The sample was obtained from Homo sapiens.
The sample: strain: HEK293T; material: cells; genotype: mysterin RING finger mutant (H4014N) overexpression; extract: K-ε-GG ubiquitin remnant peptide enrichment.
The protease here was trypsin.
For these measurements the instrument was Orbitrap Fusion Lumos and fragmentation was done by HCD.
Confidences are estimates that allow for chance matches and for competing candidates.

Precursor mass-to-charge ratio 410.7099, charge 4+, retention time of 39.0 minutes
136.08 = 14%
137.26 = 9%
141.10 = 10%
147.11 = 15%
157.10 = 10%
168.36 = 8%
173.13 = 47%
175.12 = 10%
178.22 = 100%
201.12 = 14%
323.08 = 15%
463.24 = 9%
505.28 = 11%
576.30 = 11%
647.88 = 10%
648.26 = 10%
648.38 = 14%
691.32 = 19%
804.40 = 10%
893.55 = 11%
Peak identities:
136.08: immonium Y
147.11: y1
173.13: a2
201.12: b2
576.30: y5
691.32: y6
804.40: y7
Interpretation: TVTEYK[GG]IDEDGKK
ID confidence: highly likely, 90%
Other candidates: n/a
Chemical formula: C70H114N18O27
Share of listed intensity explained: 37%
Bond coverage: 5 of 12
From protein: Eukaryotic translation initiation factor 3 subunit G (EIF3G, O75821)
Protein positions: 66-78
Taxon: Homo sapiens
Neutral mass: 1638.810 Da